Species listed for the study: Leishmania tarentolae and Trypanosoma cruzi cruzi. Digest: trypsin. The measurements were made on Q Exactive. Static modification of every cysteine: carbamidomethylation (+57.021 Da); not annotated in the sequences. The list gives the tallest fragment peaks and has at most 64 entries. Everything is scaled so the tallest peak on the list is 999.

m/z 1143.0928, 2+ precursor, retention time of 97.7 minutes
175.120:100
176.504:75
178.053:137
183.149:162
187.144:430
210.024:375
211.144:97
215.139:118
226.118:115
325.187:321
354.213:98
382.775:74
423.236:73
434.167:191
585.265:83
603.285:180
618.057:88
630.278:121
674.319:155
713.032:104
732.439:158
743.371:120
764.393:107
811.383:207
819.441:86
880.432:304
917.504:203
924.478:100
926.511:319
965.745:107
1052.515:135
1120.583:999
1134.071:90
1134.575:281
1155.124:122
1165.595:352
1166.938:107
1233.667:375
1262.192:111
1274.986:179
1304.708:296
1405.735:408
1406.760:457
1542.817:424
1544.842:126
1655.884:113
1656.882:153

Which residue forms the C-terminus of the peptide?
It is arginine (R).

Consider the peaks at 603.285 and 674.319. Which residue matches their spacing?
The residue mass of alanine (A) is 71.037, which matches the gap of 71.034.

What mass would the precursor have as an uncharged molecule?
The expression (m/z − 1.00728) × 2 evaluates to 2284.171 Da.

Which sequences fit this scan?
FGNDPVLHTALPVIHAGQNER
Confidence: high

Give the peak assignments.
1120.583 → y10
1542.817 → y14
1405.735 → y13
1233.667 → y11
1165.595 → b11
926.511 → y17++
880.432 → b8
1304.708 → y12
1134.575 → prec-NH3++
811.383 → y7
917.504 → y17-H2O++
434.167 → b4
603.285 → y5
183.149 → LP-CO internal
674.319 → y6
1656.882 → y15 M+1
1052.515 → b10
630.278 → b6
743.371 → b7
1655.884 → y15
175.120 → y1
211.144 → LP internal
1134.071 → prec-H2O++
819.441 → y15-H2O++
585.265 → y5-H2O
423.236 → LHTA internal